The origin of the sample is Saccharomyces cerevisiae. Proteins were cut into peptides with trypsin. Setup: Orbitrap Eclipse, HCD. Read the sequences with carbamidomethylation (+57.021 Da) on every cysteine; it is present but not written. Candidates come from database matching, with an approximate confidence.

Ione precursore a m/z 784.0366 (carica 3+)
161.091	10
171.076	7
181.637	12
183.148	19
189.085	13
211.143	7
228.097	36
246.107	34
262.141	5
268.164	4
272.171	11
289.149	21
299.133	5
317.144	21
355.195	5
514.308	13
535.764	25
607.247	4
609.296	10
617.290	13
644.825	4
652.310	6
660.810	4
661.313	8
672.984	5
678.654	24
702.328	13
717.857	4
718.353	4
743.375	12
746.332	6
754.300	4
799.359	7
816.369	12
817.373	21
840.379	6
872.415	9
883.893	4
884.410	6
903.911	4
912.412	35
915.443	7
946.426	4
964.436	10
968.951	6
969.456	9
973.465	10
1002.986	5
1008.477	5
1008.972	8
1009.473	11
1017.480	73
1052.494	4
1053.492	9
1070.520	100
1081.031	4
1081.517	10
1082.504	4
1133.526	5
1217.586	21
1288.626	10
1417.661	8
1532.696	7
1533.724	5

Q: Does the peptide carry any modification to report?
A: Negative.

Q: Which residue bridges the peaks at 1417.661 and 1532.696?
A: The gap is 115.035, which matches aspartate (D), residue mass 115.027.

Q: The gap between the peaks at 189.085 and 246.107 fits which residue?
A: With a residue mass of 57.021, glycine (G) matches the gap of 57.022.

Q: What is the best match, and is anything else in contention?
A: TSGAPIGSFDEAFPTENDNKPR 99%

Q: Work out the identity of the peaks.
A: [(161.091, "a2"), (171.076, "b2-H2O"), (183.148, "internal PI-CO"), (189.085, "b2"), (211.143, "internal PI"), (228.097, "b3-H2O"), (246.107, "b3"), (268.164, "internal PIG"), (272.171, "y2"), (289.149, "a4"), (299.133, "b4-H2O"), (317.144, "b4"), (355.195, "internal PIGS"), (514.308, "y4"), (535.764, "y9^2+"), (609.296, "y10^2+"), (617.290, "internal PIGSFD"), (702.328, "y19^3+"), (743.375, "y6"), (840.379, "y14^2+"), (872.415, "y7"), (883.893, "y15^2+"), (912.412, "y16^2+"), (968.951, "y17^2+"), (969.456, "y17^2+ 13C"), (973.465, "y8"), (1008.477, "y18-H2O^2+"), (1008.972, "y18-NH3^2+"), (1009.473, "y18-NH3^2+ 13C"), (1017.480, "y18^2+"), (1053.492, "y9-NH3"), (1070.520, "y9"), (1081.517, "y20^2+"), (1217.586, "y10"), (1288.626, "y11"), (1417.661, "y12"), (1532.696, "y13")]